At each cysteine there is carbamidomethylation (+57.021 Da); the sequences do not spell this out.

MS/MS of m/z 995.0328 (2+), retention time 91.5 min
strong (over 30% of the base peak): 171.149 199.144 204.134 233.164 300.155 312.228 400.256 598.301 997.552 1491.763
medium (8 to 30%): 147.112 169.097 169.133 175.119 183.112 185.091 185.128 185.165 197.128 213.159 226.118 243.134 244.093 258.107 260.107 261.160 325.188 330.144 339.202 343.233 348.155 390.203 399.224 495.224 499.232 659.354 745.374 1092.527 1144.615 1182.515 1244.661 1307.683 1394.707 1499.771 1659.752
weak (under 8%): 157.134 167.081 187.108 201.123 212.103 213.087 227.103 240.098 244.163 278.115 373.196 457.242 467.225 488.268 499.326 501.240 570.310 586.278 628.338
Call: VVIADPSYFPQLCVPVGK
Conf.: 99%
Modified residues: only the fixed ones; Calculated mass: 1988.0441 Da; Precursor error: +3.5 ppm; Bond coverage: 12 of 17; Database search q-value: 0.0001; From protein: Rab GDP dissociation inhibitor (PANT1444_LOCUS17475, A0A7S0HWU8); Residues: 310-327; Species: Phaeocystis antarctica; Measured neutral mass: 1988.051 Da; Residues whose order the peaks leave open: A4-D5, P10-L12, P15-V16
Assigned peaks: 199.14 -> b2+; 997.55 -> y9+; 400.26 -> y4+; 1491.76 -> y13+; 171.15 -> a2+; 300.16 -> internal IAD; 598.30 -> internal PQLCV; 204.13 -> y2+; 312.23 -> b3+; 348.16 -> internal PSY; 226.12 -> internal PQ; 1144.62 -> y10+; 339.20 -> internal PQL; 659.35 -> y6+; 330.14 -> internal PSY-H2O; 495.22 -> internal PSYF; 260.11 -> internal CV; 399.22 -> internal VIAD; 197.13 -> internal VP; 185.09 -> internal PS; 499.23 -> internal PQLC; 213.16 -> internal VI; 169.13 -> internal VP-CO; 185.17 -> internal VI-CO; 1307.68 -> y11+; 147.11 -> y1+; 185.13 -> internal IA; 1394.71 -> y12+; 167.08 -> internal PS-H2O; 499.33 -> y5+; 213.09 -> internal DP; 187.11 -> y2-NH3+; 157.13 -> internal IA-CO

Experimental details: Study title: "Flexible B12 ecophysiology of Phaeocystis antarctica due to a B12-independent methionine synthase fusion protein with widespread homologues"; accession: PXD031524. Species sampled: Phaeocystis antarctica. The study examines how the Antarctic haptophyte Phaeocystis antarctica responds to a matrix of iron and vitamin B12 conditions, testing whether it requires B12. Cultures were analysed by label-free shotgun proteomics with proteogenomics, which detected a B12-independent methionine synthase fusion protein (MetE-fusion). The peptides come from proteins digested with trypsin. Acquisition instrument: Q Exactive.